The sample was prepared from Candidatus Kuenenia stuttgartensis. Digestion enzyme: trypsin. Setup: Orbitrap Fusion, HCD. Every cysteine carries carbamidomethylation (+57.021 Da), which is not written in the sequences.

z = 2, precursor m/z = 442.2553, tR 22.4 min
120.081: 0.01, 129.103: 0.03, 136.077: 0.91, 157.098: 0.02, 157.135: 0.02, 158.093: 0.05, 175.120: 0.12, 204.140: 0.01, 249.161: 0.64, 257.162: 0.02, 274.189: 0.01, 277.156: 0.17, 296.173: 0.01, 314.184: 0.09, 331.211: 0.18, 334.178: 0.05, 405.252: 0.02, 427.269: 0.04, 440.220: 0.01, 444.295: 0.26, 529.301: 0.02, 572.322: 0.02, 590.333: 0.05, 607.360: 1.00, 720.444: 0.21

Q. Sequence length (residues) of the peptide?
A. A total of 7 residues.

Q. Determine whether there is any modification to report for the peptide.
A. Nope.

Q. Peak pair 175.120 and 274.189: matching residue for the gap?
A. With a residue mass of 99.068, valine (V) matches the gap of 99.069.

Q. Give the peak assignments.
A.
175.120  y1 +R
274.189  y2 +V
331.211  y3 +G
444.295  y4 +I
607.360  y5 +Y
720.444  y6 +L
277.156  b2 +YL
440.220  b3 +Y
158.093  y1-NH3
257.162  y2-NH3
314.184  y3-NH3
427.269  y4-NH3
590.333  y5-NH3
249.161  a2
129.103  int. GV-CO
157.098  int. GV
334.178  int. YIG
136.077  Imm-Y

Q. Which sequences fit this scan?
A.
1. YLYIGVR (prob. 0.99)

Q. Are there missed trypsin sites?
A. None were missed.

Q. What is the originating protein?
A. Hydrazine synthase subunit beta (kuste2859, Q1Q0T4, Kuenenia stuttgartiensis), residues 301 to 307; it is shared, with other genes numbering 2.